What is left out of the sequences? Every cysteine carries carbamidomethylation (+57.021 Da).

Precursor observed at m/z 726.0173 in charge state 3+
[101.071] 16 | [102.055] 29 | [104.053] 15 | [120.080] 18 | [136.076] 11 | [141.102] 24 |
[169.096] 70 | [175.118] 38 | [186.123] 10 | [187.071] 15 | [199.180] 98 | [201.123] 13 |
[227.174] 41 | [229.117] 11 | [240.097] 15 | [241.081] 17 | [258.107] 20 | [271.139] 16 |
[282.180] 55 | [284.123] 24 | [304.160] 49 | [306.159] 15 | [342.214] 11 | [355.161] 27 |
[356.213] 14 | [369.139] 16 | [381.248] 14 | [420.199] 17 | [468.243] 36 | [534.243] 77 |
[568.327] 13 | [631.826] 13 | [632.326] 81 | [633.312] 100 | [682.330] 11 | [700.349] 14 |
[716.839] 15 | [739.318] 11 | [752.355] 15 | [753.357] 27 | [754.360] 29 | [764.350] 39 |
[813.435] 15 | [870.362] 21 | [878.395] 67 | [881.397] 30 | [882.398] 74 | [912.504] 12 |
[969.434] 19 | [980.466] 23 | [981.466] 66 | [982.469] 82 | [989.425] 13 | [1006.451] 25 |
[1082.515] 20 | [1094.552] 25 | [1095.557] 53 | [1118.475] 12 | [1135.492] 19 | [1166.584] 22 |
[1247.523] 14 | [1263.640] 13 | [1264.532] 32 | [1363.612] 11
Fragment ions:
175.118,y1
306.159,y2
420.199,y3
534.243,y4
633.312,y5
764.350,y6
878.395,y7
1006.451,y8
1135.492,y9
1264.532,y10
1363.612,y11
227.174,b2
356.213,b3
700.349,b7
813.435,b8
912.504,b9
989.425,y8-NH3
1118.475,y9-NH3
1247.523,y10-NH3
199.180,a2
240.097,EAG-H2O internal
258.107,EAG internal
101.071,Q immonium
102.055,E immonium
104.053,M immonium
Possible peptides:
1) LIEAGESLVEEQNMVNNMR (prob. 99%)
Modified residues: none
Chemical formula: C89H150N26O33S2
Calculated monoisotopic mass: 2175.0300 Da
Error: +0.0 ppm
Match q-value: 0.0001
Protein match: Ribulose bisphosphate carboxylase/oxygenase activase AAA helical domain-containing protein (AXG93_2752s1910, A0A176VVL5)
Residues: 459-477
Organism: Marchantia polymorpha
Observed mass: 2175.030 Da
Order not fixed by the main ion series: A4-S7

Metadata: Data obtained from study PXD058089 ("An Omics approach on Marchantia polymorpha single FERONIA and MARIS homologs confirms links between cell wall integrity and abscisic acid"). Species sampled: Marchantia polymorpha. Sample conditions: run type: fraction series; material: thallus with rhizoids; pooled conditions: Tak-1, Tak-2, Mpfer-1, Mpmri-1; extract: strong cation exchange fractionation; fraction: SCX fraction 6. Digestion was done with trypsin. Spectra from Q Exactive Plus, fragmentation method HCD.